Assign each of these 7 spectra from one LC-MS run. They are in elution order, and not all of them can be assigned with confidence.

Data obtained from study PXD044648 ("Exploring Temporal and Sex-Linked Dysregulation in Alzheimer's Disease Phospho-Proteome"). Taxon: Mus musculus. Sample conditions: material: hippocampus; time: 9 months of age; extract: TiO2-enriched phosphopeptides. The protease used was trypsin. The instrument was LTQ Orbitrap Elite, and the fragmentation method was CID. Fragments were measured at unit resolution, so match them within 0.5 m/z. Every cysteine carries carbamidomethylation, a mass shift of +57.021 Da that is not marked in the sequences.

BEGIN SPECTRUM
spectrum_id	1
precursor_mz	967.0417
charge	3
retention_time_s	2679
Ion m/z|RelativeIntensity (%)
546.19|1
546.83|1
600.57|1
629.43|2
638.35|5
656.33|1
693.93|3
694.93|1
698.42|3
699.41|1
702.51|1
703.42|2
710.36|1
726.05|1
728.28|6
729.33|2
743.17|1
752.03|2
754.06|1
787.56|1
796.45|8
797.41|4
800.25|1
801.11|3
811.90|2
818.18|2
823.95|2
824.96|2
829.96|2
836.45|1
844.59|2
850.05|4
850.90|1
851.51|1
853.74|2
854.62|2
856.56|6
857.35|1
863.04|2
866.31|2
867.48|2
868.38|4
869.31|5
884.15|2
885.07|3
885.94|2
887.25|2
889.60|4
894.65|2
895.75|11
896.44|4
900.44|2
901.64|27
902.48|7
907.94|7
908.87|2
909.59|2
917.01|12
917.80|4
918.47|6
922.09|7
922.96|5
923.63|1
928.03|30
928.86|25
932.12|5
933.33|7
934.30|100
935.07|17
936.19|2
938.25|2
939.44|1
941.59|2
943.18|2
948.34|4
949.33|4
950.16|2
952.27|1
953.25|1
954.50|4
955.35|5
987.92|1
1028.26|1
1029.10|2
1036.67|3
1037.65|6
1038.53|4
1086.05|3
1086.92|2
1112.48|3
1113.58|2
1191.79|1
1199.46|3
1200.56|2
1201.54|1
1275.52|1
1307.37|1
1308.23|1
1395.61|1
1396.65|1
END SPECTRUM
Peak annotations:
728.28: y6
796.45: y14 2+
932.12: y16 2+
934.30: precursor-H3PO4 3+
729.33: y6 isotope
Proposed sequence: DTDS[+79.9663]TGS[+79.9663]PDRDGMQPSPHEPPYHSK isolated at M+1 - 35%; else DT[+79.9663]DSTGS[+79.9663]PDRDGMQPSPHEPPYHSK isolated at M+1 - 25%; else DTDST[+79.9663]GS[+79.9663]PDRDGMQPSPHEPPYHSK isolated at M+1 - 10%; else DTDS[+79.9663]T[+79.9663]GSPDRDGMQPSPHEPPYHSK isolated at M+1 - 5%; else none of these - 25%

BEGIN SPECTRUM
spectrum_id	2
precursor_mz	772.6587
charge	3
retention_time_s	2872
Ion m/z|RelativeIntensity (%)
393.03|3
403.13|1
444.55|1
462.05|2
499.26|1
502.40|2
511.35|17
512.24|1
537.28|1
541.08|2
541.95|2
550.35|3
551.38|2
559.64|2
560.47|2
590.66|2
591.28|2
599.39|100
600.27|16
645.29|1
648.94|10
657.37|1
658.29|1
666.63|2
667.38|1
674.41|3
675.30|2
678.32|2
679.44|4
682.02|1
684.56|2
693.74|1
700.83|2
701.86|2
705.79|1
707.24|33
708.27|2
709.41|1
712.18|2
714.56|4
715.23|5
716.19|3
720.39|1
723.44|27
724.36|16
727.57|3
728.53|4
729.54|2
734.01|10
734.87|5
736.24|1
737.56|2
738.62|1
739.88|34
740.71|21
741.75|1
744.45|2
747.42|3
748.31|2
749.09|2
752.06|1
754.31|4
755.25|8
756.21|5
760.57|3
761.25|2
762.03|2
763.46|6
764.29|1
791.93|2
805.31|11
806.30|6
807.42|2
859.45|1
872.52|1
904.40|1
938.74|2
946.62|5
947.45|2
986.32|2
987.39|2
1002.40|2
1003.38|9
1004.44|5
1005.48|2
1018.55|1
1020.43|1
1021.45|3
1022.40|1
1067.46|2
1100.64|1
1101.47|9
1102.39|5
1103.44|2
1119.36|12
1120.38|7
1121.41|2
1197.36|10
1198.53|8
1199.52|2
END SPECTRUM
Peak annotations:
805.31: y7
1197.36: y10
599.39: y10 2+
648.94: y11 2+
734.01: b6
1119.36: b10
550.35: y10-H3PO4 2+
1003.38: b9-NH3
1101.47: b10-H2O
511.35: b10-H3PO4 2+
707.24: b13-H3PO4 2+ or y7-H3PO4
739.88: precursor-H3PO4 3+
734.87: b6 isotope
806.30: y7 isotope
1004.44: b9-NH3 isotope
1120.38: b10 isotope
Proposed sequence: EKS[+79.9663]PPDQSAVPNT[+79.9663]PPST[+79.9663]PVK - 65%; else EKS[+79.9663]PPDQSAVPNT[+79.9663]PPS[+79.9663]TPVK - 30%

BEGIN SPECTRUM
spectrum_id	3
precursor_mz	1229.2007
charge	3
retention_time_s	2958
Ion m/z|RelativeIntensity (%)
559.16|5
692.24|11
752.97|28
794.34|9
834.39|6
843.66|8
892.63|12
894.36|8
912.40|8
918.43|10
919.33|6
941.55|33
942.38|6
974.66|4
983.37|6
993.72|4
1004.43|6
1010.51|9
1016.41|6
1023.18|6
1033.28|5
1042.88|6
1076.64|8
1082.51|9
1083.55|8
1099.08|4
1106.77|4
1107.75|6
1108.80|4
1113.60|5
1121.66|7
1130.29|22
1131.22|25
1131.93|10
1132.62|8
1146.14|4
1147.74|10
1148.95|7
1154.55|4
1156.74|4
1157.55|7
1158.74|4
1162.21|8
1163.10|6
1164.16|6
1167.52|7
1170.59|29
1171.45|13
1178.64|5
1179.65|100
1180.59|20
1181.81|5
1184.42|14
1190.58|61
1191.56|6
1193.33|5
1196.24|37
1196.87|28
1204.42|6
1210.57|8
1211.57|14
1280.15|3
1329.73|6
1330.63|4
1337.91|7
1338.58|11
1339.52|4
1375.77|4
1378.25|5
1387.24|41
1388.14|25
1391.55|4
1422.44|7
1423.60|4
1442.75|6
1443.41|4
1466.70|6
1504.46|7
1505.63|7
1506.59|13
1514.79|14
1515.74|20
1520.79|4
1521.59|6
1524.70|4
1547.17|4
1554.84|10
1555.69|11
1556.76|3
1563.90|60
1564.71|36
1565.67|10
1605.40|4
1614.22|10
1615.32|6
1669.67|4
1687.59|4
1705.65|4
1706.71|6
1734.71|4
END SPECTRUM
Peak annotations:
692.24: y6
918.43: y8
752.97: y14 2+
941.55: y17 2+
1082.51: y19 2+
1131.93: y20 2+
1167.52: y21 2+
1338.58: y25 2+
1387.24: y26 2+
1563.90: y29 2+
1614.22: y30 2+
1076.64: y30 3+
559.16: b5
912.40: b8
1521.59: b15
794.34: y15-H3PO4 2+
1514.79: y29-H3PO4 2+
1554.84: y29-H2O 2+
894.36: b8-H2O
1555.69: b30-H3PO4 2+
1147.74: b33-H3PO4 3+
1010.51: y28 3+ or y29-H3PO4 3+
1196.24: precursor-H3PO4 3+
919.33: y8 isotope
Proposed sequence: AQEETPQQPEAAAAVTT[+79.9663]PVT[+79.9663]PAGHSHPETNSNEK isolated at M+1 - 75%; else AQEETPQQPEAAAAVT[+79.9663]TPVT[+79.9663]PAGHSHPETNSNEK isolated at M+1 - 20%

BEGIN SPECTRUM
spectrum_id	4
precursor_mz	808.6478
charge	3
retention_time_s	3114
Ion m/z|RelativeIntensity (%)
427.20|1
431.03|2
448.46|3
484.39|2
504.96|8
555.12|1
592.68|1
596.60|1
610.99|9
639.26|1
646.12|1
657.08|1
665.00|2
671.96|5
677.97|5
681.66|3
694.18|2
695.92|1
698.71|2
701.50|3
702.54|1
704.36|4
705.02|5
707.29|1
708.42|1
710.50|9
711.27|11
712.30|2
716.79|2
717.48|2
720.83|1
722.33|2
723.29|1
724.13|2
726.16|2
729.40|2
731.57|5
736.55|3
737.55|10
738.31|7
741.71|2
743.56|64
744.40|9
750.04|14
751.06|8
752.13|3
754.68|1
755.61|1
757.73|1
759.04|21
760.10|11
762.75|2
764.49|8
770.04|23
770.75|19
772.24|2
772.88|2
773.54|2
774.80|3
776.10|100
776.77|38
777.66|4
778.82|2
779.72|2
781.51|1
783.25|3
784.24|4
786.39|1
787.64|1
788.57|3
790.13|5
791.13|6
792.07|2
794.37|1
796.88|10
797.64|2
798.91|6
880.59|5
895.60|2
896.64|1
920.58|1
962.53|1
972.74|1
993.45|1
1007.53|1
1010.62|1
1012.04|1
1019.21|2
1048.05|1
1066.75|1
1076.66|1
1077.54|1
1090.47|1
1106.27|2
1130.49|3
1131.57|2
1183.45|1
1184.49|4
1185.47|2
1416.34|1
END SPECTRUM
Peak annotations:
701.50: y6
448.46: y8 2+
504.96: y9 2+
610.99: y11 2+
880.59: y15 2+
710.50: y18 3+
783.25: b7-H3PO4
1019.21: b8-H2O
776.10: precursor-H3PO4 3+
702.54: y6 isotope
Proposed sequence: T[+79.9663]NSS[+79.9663]DSERS[+79.9663]PDLGHSTQIPR - 30%; else T[+79.9663]NS[+79.9663]SDSERS[+79.9663]PDLGHSTQIPR - 25%; else TNS[+79.9663]S[+79.9663]DSERS[+79.9663]PDLGHSTQIPR - 25%; else none of these - 20%

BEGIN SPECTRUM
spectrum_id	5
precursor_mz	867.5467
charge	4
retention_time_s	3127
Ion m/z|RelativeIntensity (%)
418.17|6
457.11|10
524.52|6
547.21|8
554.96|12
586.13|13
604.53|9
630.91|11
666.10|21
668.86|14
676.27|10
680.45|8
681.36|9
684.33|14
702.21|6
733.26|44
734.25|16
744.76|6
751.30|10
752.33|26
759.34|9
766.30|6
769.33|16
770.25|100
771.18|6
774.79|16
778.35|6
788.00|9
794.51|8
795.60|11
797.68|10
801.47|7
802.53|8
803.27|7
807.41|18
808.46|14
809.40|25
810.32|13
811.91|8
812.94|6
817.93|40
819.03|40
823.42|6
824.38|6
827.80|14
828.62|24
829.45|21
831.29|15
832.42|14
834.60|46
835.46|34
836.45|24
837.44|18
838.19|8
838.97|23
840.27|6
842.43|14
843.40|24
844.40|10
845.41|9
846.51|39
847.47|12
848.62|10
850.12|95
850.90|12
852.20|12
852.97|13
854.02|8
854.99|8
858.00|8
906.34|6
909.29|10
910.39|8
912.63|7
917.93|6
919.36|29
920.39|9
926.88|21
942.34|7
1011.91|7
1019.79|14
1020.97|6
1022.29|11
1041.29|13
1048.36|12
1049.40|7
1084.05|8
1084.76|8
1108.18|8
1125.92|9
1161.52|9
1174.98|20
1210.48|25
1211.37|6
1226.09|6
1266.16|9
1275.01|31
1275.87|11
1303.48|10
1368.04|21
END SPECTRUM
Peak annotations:
418.17: y4
547.21: y5
676.27: y6
733.26: y7
919.36: y9
1048.36: y10
778.35: b6
1022.29: b8
668.86: b11 2+
926.88: b15 2+
1019.79: b17 2+
1174.98: b19 2+
1210.48: b20 2+
1275.01: b21 2+
1303.48: b22 2+
1368.04: b23 2+
684.33: b12-H3PO4 2+
917.93: b15-H2O 2+
906.34: b16-H3PO4 2+
1125.92: b19-H3PO4 2+
1161.52: b20-H3PO4 2+
1226.09: b21-H3PO4 2+
843.40: precursor-H3PO4 4+
734.25: y7 isotope
920.39: y9 isotope
1049.40: y10 isotope
Proposed sequence: EGS[+79.9663]S[+79.9663]EKDEGEQEEEEGET[+79.9663]EAEGEGEEAEAK - 90%

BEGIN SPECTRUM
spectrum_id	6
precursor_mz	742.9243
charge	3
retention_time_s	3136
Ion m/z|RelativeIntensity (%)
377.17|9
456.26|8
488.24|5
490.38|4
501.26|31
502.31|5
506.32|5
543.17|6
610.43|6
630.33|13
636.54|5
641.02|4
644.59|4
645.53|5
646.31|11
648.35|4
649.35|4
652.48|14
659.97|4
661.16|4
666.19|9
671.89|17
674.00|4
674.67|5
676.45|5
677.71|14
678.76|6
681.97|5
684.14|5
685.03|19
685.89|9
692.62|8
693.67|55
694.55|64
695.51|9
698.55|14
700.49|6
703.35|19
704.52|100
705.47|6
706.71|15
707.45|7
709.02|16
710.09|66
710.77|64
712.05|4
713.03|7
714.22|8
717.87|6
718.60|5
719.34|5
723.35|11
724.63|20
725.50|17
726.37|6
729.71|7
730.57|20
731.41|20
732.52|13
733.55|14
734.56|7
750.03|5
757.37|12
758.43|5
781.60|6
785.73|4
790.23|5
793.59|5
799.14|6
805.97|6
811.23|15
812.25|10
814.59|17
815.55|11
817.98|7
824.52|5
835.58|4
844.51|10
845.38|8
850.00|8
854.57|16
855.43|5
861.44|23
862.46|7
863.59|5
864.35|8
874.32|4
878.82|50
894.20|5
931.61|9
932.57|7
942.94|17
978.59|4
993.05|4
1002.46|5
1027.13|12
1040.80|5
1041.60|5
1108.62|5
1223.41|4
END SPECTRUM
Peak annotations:
501.26: y4
630.33: y5
731.41: y6
844.51: y7
861.44: y13 2+
942.94: y14 2+
1027.13: y16 2+
506.32: b5
666.19: b6
692.62: b11 2+
488.24: b5-H2O
710.09: precursor-H3PO4 3+
Proposed sequence: SSPAYCTS[+79.9663]S[+79.9663]S[+79.9663]DITEPEQK - 30%; else SSPAYCTSS[+79.9663]S[+79.9663]DIT[+79.9663]EPEQK - 15%; else SSPAYCTS[+79.9663]SS[+79.9663]DIT[+79.9663]EPEQK - 10%; else SSPAYCTS[+79.9663]S[+79.9663]SDIT[+79.9663]EPEQK - 10%; else none of these - 35%

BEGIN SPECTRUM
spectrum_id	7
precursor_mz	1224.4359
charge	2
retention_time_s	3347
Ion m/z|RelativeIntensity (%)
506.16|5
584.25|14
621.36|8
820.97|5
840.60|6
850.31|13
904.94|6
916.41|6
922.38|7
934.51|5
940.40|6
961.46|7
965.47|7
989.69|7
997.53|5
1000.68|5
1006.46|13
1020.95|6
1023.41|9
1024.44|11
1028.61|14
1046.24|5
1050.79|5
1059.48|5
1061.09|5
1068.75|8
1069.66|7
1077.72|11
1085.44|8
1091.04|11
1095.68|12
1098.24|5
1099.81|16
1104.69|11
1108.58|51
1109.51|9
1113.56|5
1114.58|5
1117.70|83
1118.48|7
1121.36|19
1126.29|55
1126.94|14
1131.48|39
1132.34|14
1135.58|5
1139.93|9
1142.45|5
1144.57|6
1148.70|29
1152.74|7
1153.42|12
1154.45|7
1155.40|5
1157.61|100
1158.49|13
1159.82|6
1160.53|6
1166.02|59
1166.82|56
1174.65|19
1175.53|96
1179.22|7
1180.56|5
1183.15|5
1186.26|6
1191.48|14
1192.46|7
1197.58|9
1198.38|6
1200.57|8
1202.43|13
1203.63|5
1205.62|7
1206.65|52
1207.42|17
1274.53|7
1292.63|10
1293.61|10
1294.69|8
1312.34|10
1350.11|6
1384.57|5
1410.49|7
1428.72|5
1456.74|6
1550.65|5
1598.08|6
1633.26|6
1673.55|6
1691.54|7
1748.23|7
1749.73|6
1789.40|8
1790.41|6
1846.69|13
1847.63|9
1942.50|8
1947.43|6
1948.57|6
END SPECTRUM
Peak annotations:
506.16: y4
621.36: y5
850.31: y7
965.47: y8
1410.49: y11
1789.40: y14
1846.69: y15
1095.68: y18 2+
1159.82: y19 2+
1942.50: b16
1131.48: y10-H3PO4
1312.34: y11-H3PO4
1691.54: y14-H3PO4
584.25: b5-H2O
940.40: b9-H3PO4
1121.36: b10-H3PO4
1202.43: b10-NH3
1175.53: precursor-H3PO4 2+
1790.41: y14 isotope
1847.63: y15 isotope
Proposed sequence: EENQTGPT[+79.9663]TT[+79.9663]PS[+79.9663]DTQDLDMK - 65%; else EENQTGPTT[+79.9663]T[+79.9663]PS[+79.9663]DTQDLDMK - 15%; else EENQT[+79.9663]GPTTT[+79.9663]PS[+79.9663]DTQDLDMK - 5%